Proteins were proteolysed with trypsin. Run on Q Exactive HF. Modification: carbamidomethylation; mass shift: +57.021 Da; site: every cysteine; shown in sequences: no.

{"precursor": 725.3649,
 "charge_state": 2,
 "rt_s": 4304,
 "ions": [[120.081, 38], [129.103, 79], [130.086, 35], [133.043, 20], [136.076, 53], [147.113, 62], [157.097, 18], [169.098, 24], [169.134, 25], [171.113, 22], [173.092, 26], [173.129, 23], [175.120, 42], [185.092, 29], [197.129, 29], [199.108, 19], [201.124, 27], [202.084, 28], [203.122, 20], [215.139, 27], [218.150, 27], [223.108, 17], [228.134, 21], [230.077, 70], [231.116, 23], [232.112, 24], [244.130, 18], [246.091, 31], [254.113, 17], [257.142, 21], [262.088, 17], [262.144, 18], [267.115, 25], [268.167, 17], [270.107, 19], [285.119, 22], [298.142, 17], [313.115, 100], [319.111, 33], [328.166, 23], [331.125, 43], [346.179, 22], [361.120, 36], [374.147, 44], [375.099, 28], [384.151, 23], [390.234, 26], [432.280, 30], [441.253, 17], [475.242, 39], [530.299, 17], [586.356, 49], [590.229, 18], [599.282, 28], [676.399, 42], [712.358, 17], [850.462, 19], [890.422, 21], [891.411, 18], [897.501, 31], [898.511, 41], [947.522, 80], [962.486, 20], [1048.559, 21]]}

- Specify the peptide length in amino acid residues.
  14 residues in total.

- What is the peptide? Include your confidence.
  * DNTATPSSPFTIAK | 99%

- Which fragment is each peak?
  313.115,b3-18
947.522,y9
129.103,y1-18
230.077,b2
147.113,y1
331.125,b3
676.399,y6
120.081,F immonium
130.086,y1-17
432.280,y4
202.084,a2
201.124,y2-17
218.150,y2
384.151,b4-18
1048.559,y10
850.462,y8
530.299,int PFTIA

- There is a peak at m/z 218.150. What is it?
  That peak, m/z 218.150, is y2: the last 2 residues (AK), charge 1+.

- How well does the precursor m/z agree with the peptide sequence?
  m/z (calc) = 725.3646; error = +0.4 ppm.

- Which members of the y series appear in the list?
  y1, y2, y4, y6, y8, y9 and y10.

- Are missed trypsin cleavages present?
  None.